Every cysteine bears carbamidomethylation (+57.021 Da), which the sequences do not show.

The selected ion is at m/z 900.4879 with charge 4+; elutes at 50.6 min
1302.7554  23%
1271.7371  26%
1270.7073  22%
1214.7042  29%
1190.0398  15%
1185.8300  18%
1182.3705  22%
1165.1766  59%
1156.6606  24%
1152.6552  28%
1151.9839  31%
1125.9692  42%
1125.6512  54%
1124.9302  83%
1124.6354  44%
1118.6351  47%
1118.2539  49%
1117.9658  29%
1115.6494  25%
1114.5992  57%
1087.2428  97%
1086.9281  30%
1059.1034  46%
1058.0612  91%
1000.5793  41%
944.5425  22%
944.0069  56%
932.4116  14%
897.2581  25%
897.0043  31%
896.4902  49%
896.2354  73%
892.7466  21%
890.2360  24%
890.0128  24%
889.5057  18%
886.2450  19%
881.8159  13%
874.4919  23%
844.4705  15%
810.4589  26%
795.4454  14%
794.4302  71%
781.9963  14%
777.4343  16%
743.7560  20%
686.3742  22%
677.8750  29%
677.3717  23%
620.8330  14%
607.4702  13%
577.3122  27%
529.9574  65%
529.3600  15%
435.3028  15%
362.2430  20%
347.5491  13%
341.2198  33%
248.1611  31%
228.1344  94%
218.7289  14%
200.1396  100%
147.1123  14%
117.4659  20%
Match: NLLGSRDLQSSVTLDLALDPGRLSPRATFQETK - 90%
Theoretical neutral mass: 3597.9115 Da | Backbone bonds with an ion: 8 of 32 | Stretches of unproven order: N1-L2, G4-T13, D15-L16, A17-D19, P20-E31
What each peak is: 147.1123 is y1; 200.1396 is a2; 228.1344 is b2; 248.1611 is y2; 341.2198 is b3; 529.9574 is y14(3+); 577.3122 is b11-H2O(2+); 677.3717 is b13-H2O(2+); 677.8750 is b13-H2O(2+) isotope; 686.3742 is b13(2+); 794.4302 is y14(2+); 896.2354 is precursor-NH3(4+); 896.4902 is precursor-NH3(4+) isotope; 944.0069 is y17(2+); 1058.0612 is y19(2+); 1086.9281 is y30(3+); 1114.5992 is y20(2+)

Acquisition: The sample derives from Homo sapiens. Peptides were produced with trypsin as the protease. Tandem mass spectra were obtained by HCD.